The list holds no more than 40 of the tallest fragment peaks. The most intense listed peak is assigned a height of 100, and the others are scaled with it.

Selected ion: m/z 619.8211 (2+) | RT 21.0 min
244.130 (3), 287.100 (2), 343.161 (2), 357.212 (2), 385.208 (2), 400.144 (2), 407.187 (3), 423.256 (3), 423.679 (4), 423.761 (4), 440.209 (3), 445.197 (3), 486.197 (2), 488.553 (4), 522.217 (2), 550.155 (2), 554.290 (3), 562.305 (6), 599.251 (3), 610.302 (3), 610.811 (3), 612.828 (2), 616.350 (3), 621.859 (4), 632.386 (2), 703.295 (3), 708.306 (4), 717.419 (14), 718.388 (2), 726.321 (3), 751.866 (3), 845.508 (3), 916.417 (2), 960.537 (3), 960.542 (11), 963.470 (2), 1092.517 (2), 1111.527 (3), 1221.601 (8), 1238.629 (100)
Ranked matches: {"DYDKSVIAAEK": "99%"}
PTMs: none
Molecular formula: C54H87N13O20
Matched intensity: 60%
Protein's organism: Flavobacterium johnsoniae
Neutral mass: 1237.628 Da
Order not fixed by the main ion series: S5-V6, I7-A9
Fragment matches: 423.256 = y8++ | 522.217 = b4 | 562.305 = y10++ | 610.811 = prec-H2O++ | 708.306 = b6 | 717.419 = y7 | 845.508 = y8 | 960.537 = y9 | 963.470 = b9 | 1092.517 = b10 | 1238.629 = prec

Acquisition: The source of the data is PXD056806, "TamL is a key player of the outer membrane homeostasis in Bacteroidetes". Taxonomy: Flavobacterium johnsoniae. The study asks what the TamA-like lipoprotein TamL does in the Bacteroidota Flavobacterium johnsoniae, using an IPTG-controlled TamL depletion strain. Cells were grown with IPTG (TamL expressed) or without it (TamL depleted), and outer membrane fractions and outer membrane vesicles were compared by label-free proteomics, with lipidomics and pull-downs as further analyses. Sample details: medium: CYE medium. enzyme=trypsin. Which instrument? timsTOF Pro.